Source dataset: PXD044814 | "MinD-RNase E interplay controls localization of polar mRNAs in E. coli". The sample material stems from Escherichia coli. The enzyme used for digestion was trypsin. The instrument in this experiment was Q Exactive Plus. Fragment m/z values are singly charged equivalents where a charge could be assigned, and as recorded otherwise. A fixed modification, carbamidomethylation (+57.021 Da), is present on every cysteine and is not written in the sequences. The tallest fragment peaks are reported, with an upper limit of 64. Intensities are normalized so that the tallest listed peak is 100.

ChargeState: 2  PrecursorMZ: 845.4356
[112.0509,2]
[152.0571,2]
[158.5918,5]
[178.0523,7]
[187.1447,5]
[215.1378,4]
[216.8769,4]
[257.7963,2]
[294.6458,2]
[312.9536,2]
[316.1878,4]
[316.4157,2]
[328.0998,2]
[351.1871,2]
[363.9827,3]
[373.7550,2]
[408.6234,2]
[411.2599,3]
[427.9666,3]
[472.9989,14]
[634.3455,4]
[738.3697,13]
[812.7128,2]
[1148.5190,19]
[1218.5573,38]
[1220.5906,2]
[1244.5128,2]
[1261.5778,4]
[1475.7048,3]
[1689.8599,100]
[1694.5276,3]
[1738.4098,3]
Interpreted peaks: 1148.5190 is y10; 1261.5778 is y11; 1475.7048 is y13; 738.3697 is y13++; 215.1378 is b2; 316.1878 is b3; 411.2599 is b4-H2O; 187.1447 is a2; 1689.8599 is prec
Call: TLTLLGENTEEGREK
Probability: 0.90
Formula: C70H120N20O28 | Calculated mass: 1688.8581 Da | Precursor error: -0.9 ppm | Share of listed intensity explained: 59% | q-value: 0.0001 | Protein: Probable protease SohB (sohB, P0AG14) | Residues: 232-246 | Precursor neutral mass: 1688.857 Da | Order taken from the database: T1-L2, G6-K15